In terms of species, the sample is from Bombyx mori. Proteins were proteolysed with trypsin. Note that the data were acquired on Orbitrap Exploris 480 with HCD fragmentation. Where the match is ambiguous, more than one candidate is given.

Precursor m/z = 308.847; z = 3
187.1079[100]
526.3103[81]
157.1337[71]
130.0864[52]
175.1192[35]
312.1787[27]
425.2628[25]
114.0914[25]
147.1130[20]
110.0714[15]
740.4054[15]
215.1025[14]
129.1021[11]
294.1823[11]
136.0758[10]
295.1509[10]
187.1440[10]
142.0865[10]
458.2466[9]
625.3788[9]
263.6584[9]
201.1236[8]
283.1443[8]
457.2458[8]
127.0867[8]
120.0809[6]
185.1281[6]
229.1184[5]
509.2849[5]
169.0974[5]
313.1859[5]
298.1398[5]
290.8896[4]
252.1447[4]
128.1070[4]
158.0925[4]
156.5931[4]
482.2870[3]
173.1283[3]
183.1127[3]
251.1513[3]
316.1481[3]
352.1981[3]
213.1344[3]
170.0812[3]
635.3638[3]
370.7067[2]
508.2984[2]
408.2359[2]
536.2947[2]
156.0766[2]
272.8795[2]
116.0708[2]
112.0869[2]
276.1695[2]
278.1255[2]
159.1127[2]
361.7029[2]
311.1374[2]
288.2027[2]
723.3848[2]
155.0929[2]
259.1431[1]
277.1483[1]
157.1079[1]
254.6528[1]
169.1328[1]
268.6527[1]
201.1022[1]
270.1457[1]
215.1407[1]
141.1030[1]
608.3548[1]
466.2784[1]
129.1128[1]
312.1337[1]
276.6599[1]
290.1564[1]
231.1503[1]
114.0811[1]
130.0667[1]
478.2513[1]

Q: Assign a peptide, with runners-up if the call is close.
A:
  AIDVTLHR | almost certain

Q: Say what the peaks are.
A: {"175.12": "y(1) +R", "312.18": "y(2) +H", "156.59": "y(2)++", "425.26": "y(3) +L", "213.13": "y(3)++", "526.31": "y(4) +T", "263.66": "y(4)++", "625.38": "y(5) +V", "740.41": "y(6) +D", "370.71": "y(6)++", "185.13": "b(2) +AI", "157.11": "y(1)-H2O", "158.09": "y(1)-NH3", "295.15": "y(2)-NH3", "408.24": "y(3)-NH3", "508.30": "y(4)-H2O", "509.28": "y(4)-NH3", "254.65": "y(4)-H2O++", "608.35": "y(5)-NH3", "723.38": "y(6)-NH3", "361.70": "y(6)-H2O++", "157.13": "a(2)", "173.13": "int. VT-CO", "183.11": "int. VT-H2O", "187.11": "int. DV-CO", "187.14": "int. TL-CO", "201.12": "int. VT", "215.10": "int. DV", "215.14": "int. TL", "229.12": "int. ID", "251.15": "int. LH", "298.14": "int. DVT-H2O", "316.15": "int. DVT", "352.20": "int. TLH", "110.07": "imm. H", "112.09": "imm. R-NH3", "129.11": "imm. R"}

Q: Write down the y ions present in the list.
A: y1, y2, y3, y4, y5 and y6.